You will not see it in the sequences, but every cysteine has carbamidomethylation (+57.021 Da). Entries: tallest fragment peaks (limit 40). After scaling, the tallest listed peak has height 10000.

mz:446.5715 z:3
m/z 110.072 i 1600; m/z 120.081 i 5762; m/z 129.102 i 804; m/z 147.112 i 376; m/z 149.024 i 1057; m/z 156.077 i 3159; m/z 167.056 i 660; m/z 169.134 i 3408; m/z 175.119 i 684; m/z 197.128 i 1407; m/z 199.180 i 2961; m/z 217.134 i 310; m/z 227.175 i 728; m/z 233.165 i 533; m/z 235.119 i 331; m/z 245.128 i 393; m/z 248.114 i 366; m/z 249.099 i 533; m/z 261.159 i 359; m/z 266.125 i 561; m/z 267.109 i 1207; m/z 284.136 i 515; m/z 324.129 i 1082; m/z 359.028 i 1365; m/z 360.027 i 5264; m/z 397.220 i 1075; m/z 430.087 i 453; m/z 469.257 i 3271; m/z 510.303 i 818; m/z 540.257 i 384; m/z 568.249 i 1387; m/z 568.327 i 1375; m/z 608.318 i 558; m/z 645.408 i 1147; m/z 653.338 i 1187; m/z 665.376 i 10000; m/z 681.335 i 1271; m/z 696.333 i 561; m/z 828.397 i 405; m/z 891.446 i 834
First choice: ADHPFLFLIQH
Confidence: 99%
Mass error: -0.1 ppm; Cleavages seen: 7 of 10; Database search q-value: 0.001; Protein's organism: Nematostella vectensis; Precursor neutral mass: 1336.693 Da; Specificity: one end was not made by the enzyme
Fragment matches:
y1 156.077
y2 284.136
y3 397.220
y4 510.303
b3 324.129
b5 568.249
b6 681.335
b7 828.397
y2-H2O 266.125
y2-NH3 267.109
a5 540.257
a6 653.338
immonium H 110.072
immonium F 120.081

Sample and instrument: Source species: Nematostella vectensis. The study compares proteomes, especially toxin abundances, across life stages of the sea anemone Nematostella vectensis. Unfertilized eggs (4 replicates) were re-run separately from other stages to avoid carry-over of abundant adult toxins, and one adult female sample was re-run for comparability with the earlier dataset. Digestion enzyme: trypsin. Tandem mass spectra were obtained on Q Exactive. The peak lists were processed by MaxQuant, which moves fragments of known charge to their 1+ m/z.